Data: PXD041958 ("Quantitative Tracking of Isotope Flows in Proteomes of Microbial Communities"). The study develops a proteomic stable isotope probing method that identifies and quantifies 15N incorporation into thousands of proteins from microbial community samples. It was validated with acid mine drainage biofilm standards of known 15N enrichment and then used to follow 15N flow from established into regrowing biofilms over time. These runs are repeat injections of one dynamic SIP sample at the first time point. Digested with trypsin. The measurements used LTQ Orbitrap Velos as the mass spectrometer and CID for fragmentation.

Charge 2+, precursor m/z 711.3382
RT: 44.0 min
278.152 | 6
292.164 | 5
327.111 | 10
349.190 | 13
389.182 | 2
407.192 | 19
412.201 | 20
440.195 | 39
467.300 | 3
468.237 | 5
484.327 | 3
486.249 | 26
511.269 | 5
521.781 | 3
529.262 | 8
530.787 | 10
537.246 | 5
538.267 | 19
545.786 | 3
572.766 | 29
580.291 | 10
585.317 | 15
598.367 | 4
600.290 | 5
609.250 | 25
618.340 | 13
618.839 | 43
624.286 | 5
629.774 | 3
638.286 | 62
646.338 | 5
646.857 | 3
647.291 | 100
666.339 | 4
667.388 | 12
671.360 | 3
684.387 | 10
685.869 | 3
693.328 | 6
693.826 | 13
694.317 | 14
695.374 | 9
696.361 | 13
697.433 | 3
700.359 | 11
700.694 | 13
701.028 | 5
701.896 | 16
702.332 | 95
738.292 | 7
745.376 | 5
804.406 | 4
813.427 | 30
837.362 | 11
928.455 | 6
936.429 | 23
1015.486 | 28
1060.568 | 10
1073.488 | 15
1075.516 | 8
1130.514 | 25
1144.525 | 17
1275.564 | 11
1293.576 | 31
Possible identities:
  KYN[Deamidated]SDEVVHAMK: high, 99%
PTMs: deamidation on N3; Calculated mass: 1420.6657 Da; Error: -2.7 ppm; Intensity explained: 63%; Backbone bonds with an ion: 11 of 11; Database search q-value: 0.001; Observed mass: 1420.662 Da; Order taken from the database: none
Ion assignments:
y2: 278.152
b2: 292.164
y3: 349.190
b3-H2O: 389.182
b3: 407.192
y4-H2O: 468.237
y4: 486.249
b9^2+: 537.246
b10^2+: 572.766
y5: 585.317
b5: 609.250
b11-NH3^2+: 629.774
b11^2+: 638.286
y11^2+: 647.291
y6: 684.387
precursor-H2O^2+: 702.332
b6: 738.292
y7: 813.427
b7: 837.362
y8: 928.455
b8: 936.429
y9: 1015.486
b9: 1073.488
y10: 1130.514
b10: 1144.525
b11: 1275.564
y11: 1293.576